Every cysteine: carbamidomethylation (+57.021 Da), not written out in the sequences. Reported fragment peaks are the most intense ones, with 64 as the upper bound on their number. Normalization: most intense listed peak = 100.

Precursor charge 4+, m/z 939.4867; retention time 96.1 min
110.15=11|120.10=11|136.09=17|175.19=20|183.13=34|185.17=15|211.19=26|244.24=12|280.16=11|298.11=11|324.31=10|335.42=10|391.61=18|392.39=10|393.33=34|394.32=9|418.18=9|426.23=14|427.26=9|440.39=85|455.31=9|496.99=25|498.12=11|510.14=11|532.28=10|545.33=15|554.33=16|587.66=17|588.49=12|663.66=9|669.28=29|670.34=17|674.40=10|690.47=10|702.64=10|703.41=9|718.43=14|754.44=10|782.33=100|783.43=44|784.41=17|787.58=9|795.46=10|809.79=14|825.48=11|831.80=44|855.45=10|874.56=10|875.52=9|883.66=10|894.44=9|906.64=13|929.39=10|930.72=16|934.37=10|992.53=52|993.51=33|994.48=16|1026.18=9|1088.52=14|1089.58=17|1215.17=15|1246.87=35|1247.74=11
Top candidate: HIGM[+15.9949]VDLPLLSAPSLQQQLVGHPSANM[+15.9949]TLEQLER
Confidence in the match: 90%
Modifications: oxidation on M4 and oxidation on M27
Elemental formula: C162H268N46O52S2
Share of listed intensity explained: 49%
Backbone bonds with an ion: 12 of 33
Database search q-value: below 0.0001
Residues whose order the peaks leave open: H1-M4, L10-S11, P13-T28, Q31-E33
Peak identities: b7+ (782.33), b8++ (440.39), b9+ (992.53), y22+++ (831.80), b7+ 13C (783.43), y22++ (1246.87), b9+ 13C (993.51), b6+ (669.28), b9++ (496.99), y1+ (175.19), b5+ (554.33), y4+ (545.33), a3+ (280.16), imm(H) (110.15), b6++ (335.42), y23+++ (855.45), y5+ (674.40), a7+ (754.44), b4+ (455.31), y6+ (787.58)

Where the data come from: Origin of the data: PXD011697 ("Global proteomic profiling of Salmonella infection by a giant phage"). The analysed material came from Salmonella phage SPN3US. Protease: trypsin. Spectrometer: Orbitrap Fusion Lumos. MS2 resolution: low (0.5 m/z tolerance).